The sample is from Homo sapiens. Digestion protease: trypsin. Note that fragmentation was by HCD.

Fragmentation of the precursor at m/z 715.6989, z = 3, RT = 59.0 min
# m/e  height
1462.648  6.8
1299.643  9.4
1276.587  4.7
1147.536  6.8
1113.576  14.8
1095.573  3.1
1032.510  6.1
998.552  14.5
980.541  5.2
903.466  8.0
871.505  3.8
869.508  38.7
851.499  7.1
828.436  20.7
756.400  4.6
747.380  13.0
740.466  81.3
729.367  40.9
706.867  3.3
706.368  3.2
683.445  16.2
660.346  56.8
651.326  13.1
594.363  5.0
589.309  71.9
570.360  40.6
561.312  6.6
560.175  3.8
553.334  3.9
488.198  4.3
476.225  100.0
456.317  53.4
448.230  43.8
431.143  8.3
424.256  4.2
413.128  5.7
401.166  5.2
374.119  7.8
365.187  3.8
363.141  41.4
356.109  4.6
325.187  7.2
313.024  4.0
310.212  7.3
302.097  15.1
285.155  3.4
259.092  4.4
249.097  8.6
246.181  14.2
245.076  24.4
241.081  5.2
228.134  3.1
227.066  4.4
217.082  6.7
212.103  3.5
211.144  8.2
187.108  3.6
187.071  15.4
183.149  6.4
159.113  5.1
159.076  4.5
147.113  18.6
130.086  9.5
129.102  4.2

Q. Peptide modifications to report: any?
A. Yes - cyclisation to pyroglutamate on the N-terminus.

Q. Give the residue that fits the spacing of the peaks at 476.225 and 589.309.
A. Delta = 113.084; match: leucine or isoleucine (L/I) (residue mass 113.084).

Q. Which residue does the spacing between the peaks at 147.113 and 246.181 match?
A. Observed 99.068, residue mass 99.068, matched to valine (V).

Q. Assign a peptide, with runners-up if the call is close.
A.
1) [-17.0265]-QHNILASVGEDEEGINPLVK (confident, 99%)

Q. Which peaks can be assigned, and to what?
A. 476.225 [b4], 740.466 [y7], 589.309 [b5], 660.346 [b6], 456.317 [y4], 448.230 [a4], 363.141 [b3], 729.367 [b7-H2O], 570.360 [y5], 869.508 [y8], 245.076 [int(ED)], 828.436 [b8-H2O], 147.113 [y1], 683.445 [y6], 187.071 [int(GE)], 302.097 [int(GED)], 1113.576 [y10], 998.552 [y9], 246.181 [y2], 747.380 [b7], 130.086 [y1-NH3], 1299.643 [y12], 249.097 [b2], 431.143 [int(GEDE)], 211.144 [int(PL)], 903.466 [b9], 374.119 [int(EDE)], 310.212 [int(PLV)], 325.187 [int(INP)], 851.499 [y8-H2O], 1462.648 [b14], 1147.536 [b11], 217.082 [int(ED-CO)], 561.312 [a5], 183.149 [int(PL-CO)], 1032.510 [b10], 980.541 [y9-H2O], 401.166 [int(VGED)], 241.081 [int(EE-H2O)], 159.113 [int(SV-CO)], 1276.587 [b12], 356.109 [int(EDE-H2O)], 159.076 [int(AS)], 227.066 [int(ED-H2O)], 259.092 [int(EE)], 129.102 [y1-H2O], 424.256 [int(NPLV)], 553.334 [y5-NH3], 365.187 [b7-H2O^2], 187.108 [int(SV)], 212.103 [int(NP)], 285.155 [int(GIN)], 228.134 [int(NI)], 1095.573 [y10-H2O]